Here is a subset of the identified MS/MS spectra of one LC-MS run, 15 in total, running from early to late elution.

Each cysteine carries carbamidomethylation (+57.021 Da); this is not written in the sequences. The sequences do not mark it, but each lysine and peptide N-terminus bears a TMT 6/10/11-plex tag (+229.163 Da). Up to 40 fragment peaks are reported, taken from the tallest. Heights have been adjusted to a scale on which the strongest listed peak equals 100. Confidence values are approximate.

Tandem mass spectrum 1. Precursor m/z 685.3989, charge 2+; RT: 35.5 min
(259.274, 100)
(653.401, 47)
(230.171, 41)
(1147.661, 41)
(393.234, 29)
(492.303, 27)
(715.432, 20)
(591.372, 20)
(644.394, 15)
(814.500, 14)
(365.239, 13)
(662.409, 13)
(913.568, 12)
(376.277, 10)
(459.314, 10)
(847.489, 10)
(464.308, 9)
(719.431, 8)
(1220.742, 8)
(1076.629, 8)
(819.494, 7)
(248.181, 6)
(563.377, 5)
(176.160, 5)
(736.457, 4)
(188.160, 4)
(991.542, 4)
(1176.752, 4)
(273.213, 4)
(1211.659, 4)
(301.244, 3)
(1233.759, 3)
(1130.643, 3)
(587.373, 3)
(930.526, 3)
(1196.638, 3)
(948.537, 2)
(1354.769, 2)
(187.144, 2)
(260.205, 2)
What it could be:
1. YVVAGQM[Oxidation]K | very strong
Monoisotopic mass: 1368.7841 Da; Taxon: Bacillus subtilis; Measured neutral mass: 1368.783 Da
Explained peaks:
376.277	y1
393.234	b1
492.303	b2
591.372	b3
662.409	b4
719.431	b5
847.489	b6
459.314	y2-CH4SO
587.373	y3-CH4SO
715.432	y5-CH4SO
814.500	y6-CH4SO
913.568	y7-CH4SO
644.394	b4-H2O
930.526	b7-CH4SO
365.239	a1
464.308	a2
563.377	a3
819.494	a6
653.401	p-CH4SO(2+)
230.171	tag ion

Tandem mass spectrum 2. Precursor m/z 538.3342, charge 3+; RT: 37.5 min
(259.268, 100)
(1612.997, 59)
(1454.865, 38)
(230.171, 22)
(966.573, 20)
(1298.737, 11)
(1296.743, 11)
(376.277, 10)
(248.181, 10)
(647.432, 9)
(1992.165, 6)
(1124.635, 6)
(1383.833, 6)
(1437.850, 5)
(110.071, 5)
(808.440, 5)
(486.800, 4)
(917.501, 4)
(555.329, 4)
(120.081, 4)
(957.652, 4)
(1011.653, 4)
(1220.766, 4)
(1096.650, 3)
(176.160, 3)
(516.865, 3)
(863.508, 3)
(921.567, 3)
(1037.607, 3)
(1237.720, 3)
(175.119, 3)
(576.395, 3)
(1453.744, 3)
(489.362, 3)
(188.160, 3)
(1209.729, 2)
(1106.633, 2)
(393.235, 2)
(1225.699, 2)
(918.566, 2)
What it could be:
1. YKTDASLK | very strong
Monoisotopic mass: 1611.9804 Da; Taxon: Bacillus subtilis; Measured neutral mass: 1611.981 Da
Explained peaks:
376.277	y1
489.362	y2
576.395	y3
647.432	y4
863.508	y6
1220.766	y7
393.235	b1
966.573	b4
1037.607	b5
1124.635	b6
1237.720	b7
1106.633	b6-H2O
1096.650	a6
1209.729	a7
1612.997	p
230.171	tag ion

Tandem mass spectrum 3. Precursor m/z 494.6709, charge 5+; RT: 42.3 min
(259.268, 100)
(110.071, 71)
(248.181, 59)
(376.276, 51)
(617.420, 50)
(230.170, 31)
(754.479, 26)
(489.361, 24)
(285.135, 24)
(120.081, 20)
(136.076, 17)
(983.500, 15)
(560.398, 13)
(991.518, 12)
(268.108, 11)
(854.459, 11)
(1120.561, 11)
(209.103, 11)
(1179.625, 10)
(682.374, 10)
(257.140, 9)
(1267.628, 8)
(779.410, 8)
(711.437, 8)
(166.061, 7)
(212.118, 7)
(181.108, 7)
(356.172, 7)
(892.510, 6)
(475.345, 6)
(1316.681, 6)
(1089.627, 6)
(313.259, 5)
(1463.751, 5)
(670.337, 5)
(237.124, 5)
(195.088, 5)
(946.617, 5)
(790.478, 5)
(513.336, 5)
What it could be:
1. FHALTSHDEITYAHGALK | strong
Monoisotopic mass: 2468.3218 Da; Taxon: Bacillus subtilis; Measured neutral mass: 2468.318 Da
Explained peaks:
376.276	y1
489.361	y2
560.398	y3
617.420	y4
754.479	y5
1089.627	y8
1267.628	b9
1463.751	b11-H2O
181.108	internal-HA-CO
195.088	internal-HG
209.103	internal-HA
110.071	immonium H
120.081	immonium F
136.076	immonium Y
230.170	tag ion

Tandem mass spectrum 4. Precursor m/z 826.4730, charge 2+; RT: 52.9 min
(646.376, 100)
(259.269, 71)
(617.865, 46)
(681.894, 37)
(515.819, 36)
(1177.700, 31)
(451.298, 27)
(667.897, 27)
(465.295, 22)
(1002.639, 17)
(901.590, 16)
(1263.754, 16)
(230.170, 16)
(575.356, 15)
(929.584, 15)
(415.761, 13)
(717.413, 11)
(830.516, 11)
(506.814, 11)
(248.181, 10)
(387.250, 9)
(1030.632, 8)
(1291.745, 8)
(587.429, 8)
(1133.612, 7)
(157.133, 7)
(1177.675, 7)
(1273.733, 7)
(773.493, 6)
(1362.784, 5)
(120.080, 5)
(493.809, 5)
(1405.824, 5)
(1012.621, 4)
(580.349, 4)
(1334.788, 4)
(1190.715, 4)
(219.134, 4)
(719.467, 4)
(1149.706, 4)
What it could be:
1. KGEGVTFGGAALS | very strong
Monoisotopic mass: 1650.9347 Da; Taxon: Bacillus subtilis; Measured neutral mass: 1650.931 Da
Explained peaks:
219.134	y2
587.429	b1
773.493	b3
830.516	b4
929.584	b5
1030.632	b6
515.819	b6(2+)
1177.700	b7
617.865	b8(2+)
1291.745	b9
646.376	b9(2+)
1362.784	b10
681.894	b10(2+)
717.413	b11(2+)
1012.621	b6-H2O
506.814	b6-H2O(2+)
580.349	b7-H2O(2+)
1273.733	b9-H2O
901.590	a5
1002.639	a6
1149.706	a7
1263.754	a9
1334.788	a10
120.080	immonium F
230.170	tag ion

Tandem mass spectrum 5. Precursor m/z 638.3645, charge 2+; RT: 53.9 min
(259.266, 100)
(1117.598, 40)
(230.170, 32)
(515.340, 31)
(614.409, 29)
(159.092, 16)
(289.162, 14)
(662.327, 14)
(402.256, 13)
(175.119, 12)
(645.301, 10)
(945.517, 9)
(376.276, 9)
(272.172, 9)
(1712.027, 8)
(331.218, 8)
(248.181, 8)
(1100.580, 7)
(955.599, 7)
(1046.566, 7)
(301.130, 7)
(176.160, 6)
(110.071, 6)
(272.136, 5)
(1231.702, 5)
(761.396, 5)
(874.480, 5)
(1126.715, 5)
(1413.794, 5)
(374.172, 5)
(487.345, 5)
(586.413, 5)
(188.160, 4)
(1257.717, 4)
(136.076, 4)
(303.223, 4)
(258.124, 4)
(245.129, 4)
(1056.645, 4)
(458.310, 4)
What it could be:
1. TALVPFENR | very strong
Monoisotopic mass: 1274.7186 Da; Taxon: Bacillus subtilis; Measured neutral mass: 1274.714 Da
Explained peaks:
175.119	y1
289.162	y2
662.327	y5
761.396	y6
874.480	y7
945.517	y8
331.218	b1
402.256	b2
515.340	b3
614.409	b4
272.136	y2-NH3
645.301	y5-NH3
303.223	a1
487.345	a3
586.413	a4
374.172	internal-PFE
230.170	tag ion

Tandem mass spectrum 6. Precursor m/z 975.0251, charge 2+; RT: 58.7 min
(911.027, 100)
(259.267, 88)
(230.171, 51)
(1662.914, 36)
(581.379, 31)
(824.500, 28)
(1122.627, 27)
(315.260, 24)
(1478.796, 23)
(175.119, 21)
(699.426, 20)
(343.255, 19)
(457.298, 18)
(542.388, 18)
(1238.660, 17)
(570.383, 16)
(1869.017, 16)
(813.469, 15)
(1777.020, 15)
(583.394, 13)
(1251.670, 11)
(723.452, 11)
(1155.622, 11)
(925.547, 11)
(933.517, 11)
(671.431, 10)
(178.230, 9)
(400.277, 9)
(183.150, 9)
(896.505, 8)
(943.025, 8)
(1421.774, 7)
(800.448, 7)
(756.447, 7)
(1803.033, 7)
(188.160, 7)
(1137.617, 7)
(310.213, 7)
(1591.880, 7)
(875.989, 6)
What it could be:
1. LGGLEGGM[Oxidation]TTGM[Oxidation]PIVVR | very strong
Monoisotopic mass: 1948.0325 Da; Taxon: Bacillus subtilis; Measured neutral mass: 1948.036 Da
Explained peaks:
175.119	y1
583.394	y5
343.255	b1
400.277	b2
457.298	b3
570.383	b4
699.426	b5
756.447	b6
813.469	b7
723.452	y7-CH4SO
824.500	y8-CH4SO
925.547	y9-CH4SO
896.505	b8-CH4SO
1155.622	b11-CH4SO
315.260	a1
542.388	a4
671.431	a5
943.025	p-CH4SO(2+)
310.213	internal-PIV
230.171	tag ion

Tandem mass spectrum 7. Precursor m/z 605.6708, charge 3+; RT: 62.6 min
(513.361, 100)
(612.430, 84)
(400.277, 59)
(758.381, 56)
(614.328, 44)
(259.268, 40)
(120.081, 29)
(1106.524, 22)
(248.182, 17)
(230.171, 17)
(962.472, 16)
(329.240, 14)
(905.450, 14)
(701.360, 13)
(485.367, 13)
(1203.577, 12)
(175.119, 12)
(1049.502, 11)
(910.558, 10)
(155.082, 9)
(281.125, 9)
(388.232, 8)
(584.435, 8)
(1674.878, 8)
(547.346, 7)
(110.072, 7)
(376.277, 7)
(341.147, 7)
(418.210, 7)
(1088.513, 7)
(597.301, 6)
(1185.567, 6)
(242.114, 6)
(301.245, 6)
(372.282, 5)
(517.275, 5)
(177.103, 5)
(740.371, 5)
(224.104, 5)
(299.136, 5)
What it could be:
1. VAIVPGSGFGSPENVR | very strong
Monoisotopic mass: 1813.9889 Da; Taxon: Bacillus subtilis; Measured neutral mass: 1813.991 Da
Explained peaks:
175.119	y1
388.232	y3
517.275	y4
614.328	y5
701.360	y6
758.381	y7
905.450	y8
962.472	y9
1049.502	y10
1106.524	y11
1203.577	y12
329.240	b1
400.277	b2
513.361	b3
612.430	b4
910.558	b8
597.301	y5-NH3
740.371	y7-H2O
1088.513	y11-H2O
1185.567	y12-H2O
301.245	a1
372.282	a2
485.367	a3
584.435	a4
155.082	internal-PG
224.104	internal-PGS-H2O
242.114	internal-PGS
299.136	internal-PGSG
341.147	internal-PEN
120.081	immonium F
230.171	tag ion

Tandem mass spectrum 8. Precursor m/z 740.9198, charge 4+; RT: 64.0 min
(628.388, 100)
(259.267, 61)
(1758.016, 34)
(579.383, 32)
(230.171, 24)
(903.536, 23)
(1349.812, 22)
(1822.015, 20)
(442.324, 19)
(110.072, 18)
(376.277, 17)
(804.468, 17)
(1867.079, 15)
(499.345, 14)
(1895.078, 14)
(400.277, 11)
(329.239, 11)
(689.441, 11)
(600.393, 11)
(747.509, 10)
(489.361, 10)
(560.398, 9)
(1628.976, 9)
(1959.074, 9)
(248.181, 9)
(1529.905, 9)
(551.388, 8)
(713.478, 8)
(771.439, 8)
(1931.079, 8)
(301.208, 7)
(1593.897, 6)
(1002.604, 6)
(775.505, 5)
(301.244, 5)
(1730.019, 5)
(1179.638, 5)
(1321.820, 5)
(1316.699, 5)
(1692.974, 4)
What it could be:
1. VLHPVCGKPM[Oxidation]VEHVVDEALK | very strong
Monoisotopic mass: 2959.6596 Da; Taxon: Bacillus subtilis; Measured neutral mass: 2959.650 Da
Explained peaks:
376.277	y1
489.361	y2
560.398	y3
689.441	y4
804.468	y5
903.536	y6
1002.604	y7
329.239	b1
442.324	b2
579.383	b3
775.505	b5
1349.812	b8
1593.897	b10
1692.974	b11
1822.015	b12
1959.074	b13
1529.905	b10-CH4SO
1628.976	b11-CH4SO
1758.016	b12-CH4SO
1895.078	b13-CH4SO
301.244	a1
551.388	a3
747.509	a5
1321.820	a8
1931.079	a13
771.439	internal-PVCGK
110.072	immonium H
230.171	tag ion

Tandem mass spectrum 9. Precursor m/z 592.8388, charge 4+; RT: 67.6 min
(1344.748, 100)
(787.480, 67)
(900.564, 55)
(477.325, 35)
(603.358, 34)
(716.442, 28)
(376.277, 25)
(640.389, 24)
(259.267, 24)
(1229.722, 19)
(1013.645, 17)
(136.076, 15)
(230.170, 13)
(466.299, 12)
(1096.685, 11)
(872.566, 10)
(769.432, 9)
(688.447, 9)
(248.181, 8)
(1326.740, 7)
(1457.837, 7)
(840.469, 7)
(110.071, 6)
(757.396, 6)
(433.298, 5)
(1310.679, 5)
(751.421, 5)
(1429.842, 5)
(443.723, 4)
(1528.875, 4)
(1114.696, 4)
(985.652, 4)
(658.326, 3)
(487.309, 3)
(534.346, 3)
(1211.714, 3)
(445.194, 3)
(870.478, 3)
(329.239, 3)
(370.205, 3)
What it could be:
1. VHHIALLTDDIAAEYTK | very strong
Monoisotopic mass: 2367.3204 Da; Taxon: Bacillus subtilis; Measured neutral mass: 2367.326 Da
Explained peaks:
376.277	y1
477.325	y2
640.389	y3
769.432	y4
840.469	y5
329.239	b1
466.299	b2
603.358	b3
716.442	b4
787.480	b5
900.564	b6
1013.645	b7
1114.696	b8
1229.722	b9
1344.748	b10
1457.837	b11
1528.875	b12
751.421	y4-H2O
1096.685	b8-H2O
1211.714	b9-H2O
1326.740	b10-H2O
688.447	a4
872.566	a6
985.652	a7
1429.842	a11
445.194	internal-LTDD
110.071	immonium H
136.076	immonium Y
230.170	tag ion

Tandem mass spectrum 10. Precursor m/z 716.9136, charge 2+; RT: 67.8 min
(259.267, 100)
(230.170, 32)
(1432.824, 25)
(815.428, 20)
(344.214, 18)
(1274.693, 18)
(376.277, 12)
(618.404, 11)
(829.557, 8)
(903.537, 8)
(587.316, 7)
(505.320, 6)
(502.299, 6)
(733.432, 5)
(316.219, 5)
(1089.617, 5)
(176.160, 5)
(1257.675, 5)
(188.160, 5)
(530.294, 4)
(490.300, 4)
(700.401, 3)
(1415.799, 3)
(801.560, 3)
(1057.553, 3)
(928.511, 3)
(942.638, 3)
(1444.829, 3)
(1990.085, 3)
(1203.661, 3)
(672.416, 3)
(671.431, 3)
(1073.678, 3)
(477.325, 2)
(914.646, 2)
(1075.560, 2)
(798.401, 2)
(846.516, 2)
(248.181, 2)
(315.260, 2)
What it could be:
1. NWGLDIEK | very strong
Monoisotopic mass: 1431.8128 Da; Taxon: Bacillus subtilis; Measured neutral mass: 1431.813 Da
Explained peaks:
376.277	y1
505.320	y2
618.404	y3
733.432	y4
846.516	y5
903.537	y6
1089.617	y7
344.214	b1
530.294	b2
587.316	b3
700.401	b4
815.428	b5
928.511	b6
1057.553	b7
798.401	b5-NH3
316.219	a1
502.299	a2
1432.824	p
230.170	tag ion
Looks chimeric with: LKEIMQQDVDITTR (3+, m/z 716.74): y4 490.300, b3 829.557, b4 942.638, b5 1073.678, b8 1444.829

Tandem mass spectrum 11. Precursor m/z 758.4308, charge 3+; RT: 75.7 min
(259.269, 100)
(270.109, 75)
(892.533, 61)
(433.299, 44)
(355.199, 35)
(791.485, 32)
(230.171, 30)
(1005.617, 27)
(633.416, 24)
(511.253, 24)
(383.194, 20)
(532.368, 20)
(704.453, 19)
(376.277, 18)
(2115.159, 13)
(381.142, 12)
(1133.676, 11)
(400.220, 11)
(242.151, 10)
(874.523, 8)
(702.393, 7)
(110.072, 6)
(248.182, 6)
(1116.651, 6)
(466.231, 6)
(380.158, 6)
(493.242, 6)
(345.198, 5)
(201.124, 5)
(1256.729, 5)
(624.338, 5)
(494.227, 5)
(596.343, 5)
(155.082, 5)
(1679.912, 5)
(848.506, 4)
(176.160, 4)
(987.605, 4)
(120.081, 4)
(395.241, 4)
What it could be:
1. DTPVKEQFFEFAK | strong
Monoisotopic mass: 2272.2712 Da; Taxon: Bacillus subtilis; Measured neutral mass: 2272.271 Da
Explained peaks:
376.277	y1
345.198	b1
1256.729	b7
1679.912	b10
120.081	immonium F
230.171	tag ion

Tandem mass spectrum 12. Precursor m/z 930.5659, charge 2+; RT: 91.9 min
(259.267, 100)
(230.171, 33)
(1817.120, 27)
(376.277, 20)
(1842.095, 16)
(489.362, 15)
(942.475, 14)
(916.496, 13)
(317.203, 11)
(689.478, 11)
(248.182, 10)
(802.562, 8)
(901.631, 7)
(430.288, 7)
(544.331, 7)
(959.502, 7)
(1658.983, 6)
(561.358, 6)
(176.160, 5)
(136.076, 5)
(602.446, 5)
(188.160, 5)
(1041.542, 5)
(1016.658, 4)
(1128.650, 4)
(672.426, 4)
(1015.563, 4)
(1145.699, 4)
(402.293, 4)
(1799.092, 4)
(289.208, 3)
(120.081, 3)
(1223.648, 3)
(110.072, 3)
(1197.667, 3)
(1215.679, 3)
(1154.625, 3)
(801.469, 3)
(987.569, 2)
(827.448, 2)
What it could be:
1. SPDM[Oxidation]IIGVLSILK | very strong
Monoisotopic mass: 1859.1208 Da; Taxon: Bacillus subtilis; Measured neutral mass: 1859.117 Da
Explained peaks:
376.277	y1
489.362	y2
602.446	y3
689.478	y4
802.562	y5
901.631	y6
317.203	b1
959.502	b7
289.208	a1
230.171	tag ion

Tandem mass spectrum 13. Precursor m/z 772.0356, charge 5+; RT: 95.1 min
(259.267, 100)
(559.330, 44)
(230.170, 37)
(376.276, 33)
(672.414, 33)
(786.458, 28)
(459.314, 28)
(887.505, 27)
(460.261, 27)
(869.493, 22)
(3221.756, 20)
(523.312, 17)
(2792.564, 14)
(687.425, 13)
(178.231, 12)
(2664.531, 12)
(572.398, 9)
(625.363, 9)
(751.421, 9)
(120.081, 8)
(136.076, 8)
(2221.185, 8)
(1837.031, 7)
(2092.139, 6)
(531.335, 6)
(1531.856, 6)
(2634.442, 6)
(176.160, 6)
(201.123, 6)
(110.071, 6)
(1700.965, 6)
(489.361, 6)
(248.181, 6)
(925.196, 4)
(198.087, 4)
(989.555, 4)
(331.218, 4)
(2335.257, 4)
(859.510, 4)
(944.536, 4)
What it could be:
1. TEVLNTLEGLSKEEQDKGLGYIDIM[Oxidation]K | strong
Monoisotopic mass: 3855.1362 Da; Taxon: Bacillus subtilis; Measured neutral mass: 3855.142 Da
Explained peaks:
376.276	y1
523.312	y2
751.421	y4
331.218	b1
460.261	b2
559.330	b3
672.414	b4
786.458	b5
887.505	b6
459.314	y2-CH4SO
572.398	y3-CH4SO
687.425	y4-CH4SO
1837.031	y12-H2O
2792.564	y19-CH4SO
869.493	b6-H2O
531.335	a3
859.510	a6
201.123	internal-LS
136.076	immonium Y
230.170	tag ion

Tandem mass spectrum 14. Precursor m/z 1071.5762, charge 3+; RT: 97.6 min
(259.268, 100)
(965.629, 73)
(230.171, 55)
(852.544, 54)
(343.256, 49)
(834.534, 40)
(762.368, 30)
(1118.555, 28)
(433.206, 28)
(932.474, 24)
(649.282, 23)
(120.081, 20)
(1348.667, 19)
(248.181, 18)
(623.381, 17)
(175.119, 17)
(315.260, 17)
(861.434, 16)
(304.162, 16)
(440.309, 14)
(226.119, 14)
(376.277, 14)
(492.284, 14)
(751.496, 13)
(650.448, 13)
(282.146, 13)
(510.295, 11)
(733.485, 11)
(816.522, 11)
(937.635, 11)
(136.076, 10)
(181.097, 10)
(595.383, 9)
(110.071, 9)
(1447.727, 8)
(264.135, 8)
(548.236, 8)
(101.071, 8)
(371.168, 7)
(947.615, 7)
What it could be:
1. IPPLTTIPTTAGTGSEVTQWAVITDEER | strong
Monoisotopic mass: 3211.6815 Da; Taxon: Bacillus subtilis; Measured neutral mass: 3211.707 Da
Explained peaks:
175.119	y1
304.162	y2
433.206	y3
548.236	y4
649.282	y5
762.368	y6
861.434	y7
932.474	y8
1118.555	y9
343.256	b1
440.309	b2
650.448	b4
751.496	b5
852.544	b6
965.629	b7
733.485	b5-H2O
834.534	b6-H2O
947.615	b7-H2O
315.260	a1
937.635	a7
510.295	internal-PPLTT
623.381	internal-PPLTTI
101.071	immonium Q
230.171	tag ion

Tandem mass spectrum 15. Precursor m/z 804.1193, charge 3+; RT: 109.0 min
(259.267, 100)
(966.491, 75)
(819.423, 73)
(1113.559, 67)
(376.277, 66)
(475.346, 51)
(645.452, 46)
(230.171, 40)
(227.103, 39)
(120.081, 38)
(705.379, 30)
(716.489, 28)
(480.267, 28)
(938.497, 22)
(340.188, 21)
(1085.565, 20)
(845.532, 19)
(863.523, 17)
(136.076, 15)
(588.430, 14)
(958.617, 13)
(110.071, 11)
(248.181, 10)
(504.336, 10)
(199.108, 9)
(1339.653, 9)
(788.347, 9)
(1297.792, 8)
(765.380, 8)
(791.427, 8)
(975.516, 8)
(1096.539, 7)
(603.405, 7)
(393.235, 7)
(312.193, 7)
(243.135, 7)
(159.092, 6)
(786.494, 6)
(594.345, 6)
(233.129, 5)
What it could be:
1. YSPQNFFPEIIEAGIVK | very strong
Monoisotopic mass: 2409.3350 Da; Taxon: Bacillus subtilis; Measured neutral mass: 2409.336 Da
Explained peaks:
376.277	y1
475.346	y2
588.430	y3
645.452	y4
716.489	y5
845.532	y6
958.617	y7
1297.792	y10
393.235	b1
480.267	b2
705.379	b4
819.423	b5
966.491	b6
1113.559	b7
1339.653	b9
1096.539	b7-NH3
791.427	a5
938.497	a6
1085.565	a7
199.108	internal-PE-CO
227.103	internal-PE
243.135	internal-EI
340.188	internal-PEI
120.081	immonium F
136.076	immonium Y
230.171	tag ion

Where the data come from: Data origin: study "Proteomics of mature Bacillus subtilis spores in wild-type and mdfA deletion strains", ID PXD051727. The sample under study is from Bacillus subtilis PY79. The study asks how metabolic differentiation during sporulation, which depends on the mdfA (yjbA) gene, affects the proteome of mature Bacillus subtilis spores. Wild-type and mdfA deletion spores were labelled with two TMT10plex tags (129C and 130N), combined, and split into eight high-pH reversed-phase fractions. Spores lysed in 8 M urea, reduced with TCEP, alkylated with chloroacetamide, digested with LysC and trypsin, C18 desalted, TMT10plex labelled, high-pH reversed-phase fractionated into 8 fractions; nano-UPLC C18 with Orbitrap Fusion Lumos HCD data-dependent acquisition. Experimental condition: strain: PY79; material: mature spores; extract: high pH reversed-phase peptide fraction; fraction: 5. Digested with trypsin.